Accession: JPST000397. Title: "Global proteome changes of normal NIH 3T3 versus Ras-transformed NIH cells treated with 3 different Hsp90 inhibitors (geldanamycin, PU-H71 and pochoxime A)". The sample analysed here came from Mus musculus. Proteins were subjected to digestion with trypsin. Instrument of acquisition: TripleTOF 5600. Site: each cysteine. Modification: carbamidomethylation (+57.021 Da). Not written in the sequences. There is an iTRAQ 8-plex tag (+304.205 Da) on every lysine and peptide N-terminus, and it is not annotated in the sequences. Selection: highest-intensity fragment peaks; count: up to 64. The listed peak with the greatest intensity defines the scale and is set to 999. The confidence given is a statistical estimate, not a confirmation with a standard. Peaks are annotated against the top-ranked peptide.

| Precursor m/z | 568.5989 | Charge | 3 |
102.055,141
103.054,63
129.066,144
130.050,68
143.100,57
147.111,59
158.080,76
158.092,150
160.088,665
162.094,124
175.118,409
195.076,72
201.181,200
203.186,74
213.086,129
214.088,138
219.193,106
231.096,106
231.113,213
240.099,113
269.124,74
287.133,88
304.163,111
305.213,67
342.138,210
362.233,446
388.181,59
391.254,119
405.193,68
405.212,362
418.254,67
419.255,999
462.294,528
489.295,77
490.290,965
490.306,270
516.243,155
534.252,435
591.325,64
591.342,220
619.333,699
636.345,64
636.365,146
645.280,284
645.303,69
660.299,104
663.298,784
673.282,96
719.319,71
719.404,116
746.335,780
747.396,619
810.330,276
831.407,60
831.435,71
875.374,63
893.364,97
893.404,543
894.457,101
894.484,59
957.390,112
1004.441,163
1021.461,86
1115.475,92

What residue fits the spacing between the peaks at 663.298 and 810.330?
The interval measures 147.032 and matches methionine (M) with oxidation, residue mass 147.035.

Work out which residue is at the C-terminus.
R, that is, arginine.

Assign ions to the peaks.
y1 +R: 175.12
y2 +E: 304.16
y3 +T: 405.21
y4 +E: 534.25
y5 +E: 663.30
y6 +M[Oxidation]: 810.33
y7 +F: 957.39
b1 +G: 362.23
b2 +G: 419.26
b3 +A: 490.29
b4 +E: 619.33
b5 +Q: 747.40
b6 +F: 894.46
y1-NH3: 158.09
y2-NH3: 287.13
y3-NH3: 388.18
y4-H2O: 516.24
y5-H2O: 645.28
y6-CH4SO: 746.34
y7-CH4SO: 893.40
y8-CH4SO: 1021.46
a2: 391.25
a3: 462.29
a4: 591.34
internal-GA: 129.07
internal-ET-H2O: 213.09
internal-ET: 231.10
immonium E: 102.06
intact tag: 305.21

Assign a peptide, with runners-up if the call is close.
GGAEQFM[Oxidation]EETER, 0.99

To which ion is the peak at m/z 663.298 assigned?
Ion y5 is the peak at m/z 663.298: the last 5 residues (EETER), charge 1+.